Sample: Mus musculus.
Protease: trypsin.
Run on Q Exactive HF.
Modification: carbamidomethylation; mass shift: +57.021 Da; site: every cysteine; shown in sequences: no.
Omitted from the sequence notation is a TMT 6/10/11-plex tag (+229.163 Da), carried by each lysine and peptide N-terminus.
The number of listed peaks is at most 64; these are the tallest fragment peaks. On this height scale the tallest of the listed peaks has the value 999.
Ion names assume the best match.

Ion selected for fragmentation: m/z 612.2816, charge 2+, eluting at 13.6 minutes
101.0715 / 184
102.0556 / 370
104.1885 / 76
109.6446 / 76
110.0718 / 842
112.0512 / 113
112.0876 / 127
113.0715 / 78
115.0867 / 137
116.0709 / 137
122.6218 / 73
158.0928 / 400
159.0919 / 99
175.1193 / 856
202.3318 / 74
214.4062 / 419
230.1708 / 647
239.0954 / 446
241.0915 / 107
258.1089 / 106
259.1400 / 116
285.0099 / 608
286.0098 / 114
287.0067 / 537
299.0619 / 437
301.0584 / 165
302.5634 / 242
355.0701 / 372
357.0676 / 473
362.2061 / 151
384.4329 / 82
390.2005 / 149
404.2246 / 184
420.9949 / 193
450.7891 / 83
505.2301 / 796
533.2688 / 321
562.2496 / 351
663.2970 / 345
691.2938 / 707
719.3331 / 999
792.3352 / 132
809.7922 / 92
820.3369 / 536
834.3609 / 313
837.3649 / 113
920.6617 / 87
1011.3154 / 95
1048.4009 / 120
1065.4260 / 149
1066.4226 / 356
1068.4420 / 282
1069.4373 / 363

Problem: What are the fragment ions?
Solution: 101.0715 [imm(Q)], 102.0556 [imm(E)], 112.0876 [imm(R-NH3)], 158.0928 [y1-NH3], 175.1193 [y1], 230.1708 [whole tag], 259.1400 [y2-NH3], 362.2061 [a1], 390.2005 [b1], 404.2246 [y3], 505.2301 [b2], 533.2688 [y4], 562.2496 [b3], 663.2970 [a4], 691.2938 [b4], 719.3331 [y6], 820.3369 [b5], 834.3609 [y7]

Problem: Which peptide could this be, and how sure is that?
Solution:
1) CDGEEQTR: 99%